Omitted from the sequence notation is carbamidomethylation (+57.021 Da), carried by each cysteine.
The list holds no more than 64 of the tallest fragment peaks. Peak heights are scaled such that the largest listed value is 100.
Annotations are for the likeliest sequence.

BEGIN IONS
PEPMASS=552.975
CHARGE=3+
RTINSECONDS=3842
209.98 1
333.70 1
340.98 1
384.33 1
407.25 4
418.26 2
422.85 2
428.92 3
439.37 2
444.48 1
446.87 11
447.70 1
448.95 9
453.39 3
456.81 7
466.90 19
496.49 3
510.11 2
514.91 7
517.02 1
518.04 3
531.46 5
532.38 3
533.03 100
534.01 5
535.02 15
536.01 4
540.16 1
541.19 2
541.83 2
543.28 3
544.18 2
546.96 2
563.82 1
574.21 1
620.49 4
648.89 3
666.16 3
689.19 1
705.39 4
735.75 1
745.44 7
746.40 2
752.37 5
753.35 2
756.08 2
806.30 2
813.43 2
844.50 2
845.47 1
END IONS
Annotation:
m/z 407.25: b7(2+)
m/z 418.26: y4
m/z 456.81: b8(2+)
m/z 496.49: y9(2+)
m/z 531.46: y5
m/z 620.49: b11(2+)
m/z 648.89: b12(2+)
m/z 705.39: b13(2+)
m/z 745.44: y7
m/z 746.40: y7+i
m/z 756.08: b14(2+)
m/z 813.43: b7
m/z 844.50: y8
m/z 845.47: y8+i
Possible peptides:
1) HFVPGQFVDVIGITK, very strong
Molecular formula: C79H121N19O20 | Share of listed intensity explained: 18% | Backbone bonds with an ion: 8 of 14 | Order taken from the database: H1-Q6, D9-V10

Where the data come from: Enzyme used for proteolysis: trypsin. Fragmentation type: CID. Fragment tolerance: 0.5 m/z.